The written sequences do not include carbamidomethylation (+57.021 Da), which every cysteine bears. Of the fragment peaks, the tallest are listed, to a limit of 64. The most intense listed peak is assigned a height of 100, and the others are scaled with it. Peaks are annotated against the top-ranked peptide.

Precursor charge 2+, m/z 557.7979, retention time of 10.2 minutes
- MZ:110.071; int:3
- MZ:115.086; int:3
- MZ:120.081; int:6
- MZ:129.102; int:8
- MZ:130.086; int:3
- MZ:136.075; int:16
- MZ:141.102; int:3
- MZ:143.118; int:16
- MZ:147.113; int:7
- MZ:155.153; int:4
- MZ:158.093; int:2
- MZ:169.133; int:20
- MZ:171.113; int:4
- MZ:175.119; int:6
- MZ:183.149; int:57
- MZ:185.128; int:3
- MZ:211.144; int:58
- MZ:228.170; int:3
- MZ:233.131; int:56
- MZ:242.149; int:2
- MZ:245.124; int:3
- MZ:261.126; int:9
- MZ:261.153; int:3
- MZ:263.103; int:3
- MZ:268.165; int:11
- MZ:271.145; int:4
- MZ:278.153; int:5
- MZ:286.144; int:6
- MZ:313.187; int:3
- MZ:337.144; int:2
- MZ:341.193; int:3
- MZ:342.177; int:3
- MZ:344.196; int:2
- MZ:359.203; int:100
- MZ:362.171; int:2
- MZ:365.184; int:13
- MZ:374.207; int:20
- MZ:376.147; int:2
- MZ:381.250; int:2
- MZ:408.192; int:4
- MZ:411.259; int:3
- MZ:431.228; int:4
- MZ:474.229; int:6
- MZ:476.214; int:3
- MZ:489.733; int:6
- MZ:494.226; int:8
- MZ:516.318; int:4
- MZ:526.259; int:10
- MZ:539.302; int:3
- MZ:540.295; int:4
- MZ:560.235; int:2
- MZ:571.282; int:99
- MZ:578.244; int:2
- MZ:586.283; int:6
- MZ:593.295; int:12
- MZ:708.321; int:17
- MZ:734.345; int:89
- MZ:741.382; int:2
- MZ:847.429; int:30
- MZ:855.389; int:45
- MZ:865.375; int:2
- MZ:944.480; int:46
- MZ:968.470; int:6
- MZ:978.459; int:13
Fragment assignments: 175.119 (y1 +R), 359.203 (y3 +PS), 474.229 (y4 +D), 571.282 (y5 +P), 286.144 (y5^2), 734.345 (y6 +Y), 847.429 (y7 +L), 944.480 (y8 +P), 171.113 (b2 +GL), 268.165 (b3 +P), 381.250 (b4 +L), 158.093 (y1-NH3), 245.124 (y2-NH3), 341.193 (y3-H2O), 342.177 (y3-NH3), 143.118 (a2), 183.149 (internal LP-CO), 211.144 (internal LP), 374.207 (internal PLY), 376.147 (internal YPD), 586.283 (internal PLYPD), 136.075 (imm. Y)
Hits:
  GLPLYPDPSR (99%)
Modified residues: none
Theoretical neutral mass: 1113.5819 Da
Share of listed intensity explained: 65%
Bonds covered: 7 of 9
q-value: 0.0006
Observed mass: 1113.581 Da
Order not shown by the fragments: G1-L2, P8-S9

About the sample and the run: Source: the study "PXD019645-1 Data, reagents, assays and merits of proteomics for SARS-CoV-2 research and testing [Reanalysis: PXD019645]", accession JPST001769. Enzymatic digestion was performed using trypsin. The instrument was Orbitrap Fusion Lumos.